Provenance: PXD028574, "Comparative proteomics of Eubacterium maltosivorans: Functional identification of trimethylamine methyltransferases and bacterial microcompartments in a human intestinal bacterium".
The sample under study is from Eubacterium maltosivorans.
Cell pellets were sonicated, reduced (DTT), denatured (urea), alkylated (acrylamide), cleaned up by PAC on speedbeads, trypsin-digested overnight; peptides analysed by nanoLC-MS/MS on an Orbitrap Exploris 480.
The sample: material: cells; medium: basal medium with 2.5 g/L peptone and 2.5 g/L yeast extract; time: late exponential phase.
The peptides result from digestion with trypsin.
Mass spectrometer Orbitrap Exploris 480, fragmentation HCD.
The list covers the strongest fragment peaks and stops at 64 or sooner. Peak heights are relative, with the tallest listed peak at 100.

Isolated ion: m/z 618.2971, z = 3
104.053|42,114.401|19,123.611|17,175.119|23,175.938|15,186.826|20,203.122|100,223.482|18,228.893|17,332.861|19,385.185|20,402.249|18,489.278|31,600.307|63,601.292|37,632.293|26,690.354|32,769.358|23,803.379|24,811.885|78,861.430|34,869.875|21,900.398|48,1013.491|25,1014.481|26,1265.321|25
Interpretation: MVNETHKIMHDDNIR
Match confidence: confident
Modifications: none; Molecular formula: C76H125N25O25S2; Explained intensity: 60%; Bonds covered: 9 of 14; Protein: Aspartate-semialdehyde dehydrogenase (asd, A0A4P9CCV5); Neutral mass: 1851.869 Da; Order not shown by the fragments: N3-E4, T5-K7, N13-I14
Ion assignments:
a2	203.12
y13++	811.89
y7	900.40
immonium M	104.05
y14++	861.43
y11++	690.35
y5	632.29
y8	1013.49
y13-NH3++	803.38
y1	175.12
y6	769.36
y6++	385.19
y3	402.25